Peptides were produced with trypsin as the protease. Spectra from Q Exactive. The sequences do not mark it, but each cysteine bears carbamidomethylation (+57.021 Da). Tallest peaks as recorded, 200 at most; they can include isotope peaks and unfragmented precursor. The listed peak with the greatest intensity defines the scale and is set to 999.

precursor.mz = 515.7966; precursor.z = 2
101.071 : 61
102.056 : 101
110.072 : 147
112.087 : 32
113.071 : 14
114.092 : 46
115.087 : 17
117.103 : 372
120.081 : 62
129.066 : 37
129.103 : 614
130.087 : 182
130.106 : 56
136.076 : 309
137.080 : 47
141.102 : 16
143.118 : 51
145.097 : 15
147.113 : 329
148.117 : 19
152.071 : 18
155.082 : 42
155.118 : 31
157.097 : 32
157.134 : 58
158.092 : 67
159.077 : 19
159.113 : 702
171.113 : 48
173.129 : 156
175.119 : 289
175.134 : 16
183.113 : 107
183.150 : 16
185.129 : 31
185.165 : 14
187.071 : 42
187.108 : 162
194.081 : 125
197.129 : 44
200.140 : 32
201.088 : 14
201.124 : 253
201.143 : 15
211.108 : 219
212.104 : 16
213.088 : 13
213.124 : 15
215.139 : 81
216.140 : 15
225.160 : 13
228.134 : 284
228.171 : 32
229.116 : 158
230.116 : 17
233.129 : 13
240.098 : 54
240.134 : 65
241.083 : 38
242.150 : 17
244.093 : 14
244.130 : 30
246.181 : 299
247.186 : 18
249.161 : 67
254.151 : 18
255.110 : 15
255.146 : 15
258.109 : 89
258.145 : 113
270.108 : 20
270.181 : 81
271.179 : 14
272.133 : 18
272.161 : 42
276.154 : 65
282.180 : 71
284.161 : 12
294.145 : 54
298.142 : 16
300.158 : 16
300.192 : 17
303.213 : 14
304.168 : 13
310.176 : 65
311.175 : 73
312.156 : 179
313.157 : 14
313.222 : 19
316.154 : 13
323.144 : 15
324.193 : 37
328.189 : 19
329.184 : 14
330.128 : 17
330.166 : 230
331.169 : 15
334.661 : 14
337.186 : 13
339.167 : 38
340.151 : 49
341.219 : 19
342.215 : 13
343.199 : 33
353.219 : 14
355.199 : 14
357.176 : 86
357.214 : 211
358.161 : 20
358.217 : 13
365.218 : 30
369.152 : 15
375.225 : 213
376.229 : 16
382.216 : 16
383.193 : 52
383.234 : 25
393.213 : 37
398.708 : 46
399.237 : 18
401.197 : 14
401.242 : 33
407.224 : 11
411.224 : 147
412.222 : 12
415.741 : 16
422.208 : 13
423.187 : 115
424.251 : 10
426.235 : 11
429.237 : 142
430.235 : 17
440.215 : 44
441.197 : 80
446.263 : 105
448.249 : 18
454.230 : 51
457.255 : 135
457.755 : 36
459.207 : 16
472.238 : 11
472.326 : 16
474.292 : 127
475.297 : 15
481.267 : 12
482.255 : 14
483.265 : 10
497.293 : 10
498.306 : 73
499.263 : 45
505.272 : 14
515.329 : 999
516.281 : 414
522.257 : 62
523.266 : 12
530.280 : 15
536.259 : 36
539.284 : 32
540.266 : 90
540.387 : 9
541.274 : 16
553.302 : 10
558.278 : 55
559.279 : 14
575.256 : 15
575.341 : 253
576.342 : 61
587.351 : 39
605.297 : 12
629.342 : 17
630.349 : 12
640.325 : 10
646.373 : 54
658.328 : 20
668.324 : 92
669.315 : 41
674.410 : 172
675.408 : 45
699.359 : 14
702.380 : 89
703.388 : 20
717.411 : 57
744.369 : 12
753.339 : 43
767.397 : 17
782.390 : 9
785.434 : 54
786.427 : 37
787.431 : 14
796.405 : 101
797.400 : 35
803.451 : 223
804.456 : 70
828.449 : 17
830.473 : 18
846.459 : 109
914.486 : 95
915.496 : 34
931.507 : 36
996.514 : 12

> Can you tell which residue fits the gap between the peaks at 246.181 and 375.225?
They sit 129.044 apart, and that matches glutamate (E) (residue mass 129.043).

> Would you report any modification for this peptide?
Negative.

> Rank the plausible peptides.
VQEVTVEVK, 90%

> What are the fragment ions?
147.113 -> y1+, 246.181 -> y2+, 375.225 -> y3+, 474.292 -> y4+, 575.341 -> y5+, 674.410 -> y6+, 803.451 -> y7+, 931.507 -> y8+, 228.134 -> b2+, 357.176 -> b3+, 129.103 -> y1-H2O+, 130.087 -> y1-NH3+, 228.171 -> y2-H2O+, 357.214 -> y3-H2O+, 785.434 -> y7-H2O+, 786.427 -> y7-NH3+, 914.486 -> y8-NH3+, 457.255 -> y8-H2O++, 211.108 -> b2-NH3+, 339.167 -> b3-H2O+, 340.151 -> b3-NH3+, 539.284 -> b5-H2O+, 540.266 -> b5-NH3+, 767.397 -> b7-H2O+, 200.140 -> a2+, 329.184 -> a3+, 282.180 -> VTV-H2O internal, 300.192 -> VTV internal, 310.176 -> VEV-H2O internal, 312.156 -> EVT-H2O internal, 328.189 -> VEV internal, 330.166 -> EVT internal, 429.237 -> EVTV internal, 101.071 -> imm Q, 102.056 -> imm E, 130.106 -> y1-H2O+ M+1, 148.117 -> y1+ M+1, 247.186 -> y2+ M+1, 313.157 -> EVT-H2O internal M+1, 331.169 -> EVT internal M+1, 358.217 -> y3-H2O+ M+1, 376.229 -> y3+ M+1, 457.755 -> y8-H2O++ M+1, 475.297 -> y4+ M+1, 541.274 -> b5-NH3+ M+1, 576.342 -> y5+ M+1, 675.408 -> y6+ M+1, 787.431 -> y7-NH3+ M+1, 804.456 -> y7+ M+1, 915.496 -> y8-NH3+ M+1

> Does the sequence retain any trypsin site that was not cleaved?
None present.

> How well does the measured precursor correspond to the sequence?
The m/z calculates to 515.7926, so the error is +7.8 ppm.

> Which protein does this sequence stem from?
Uncharacterized protein (NCU07192, Q1K5V2), residues 802 to 810.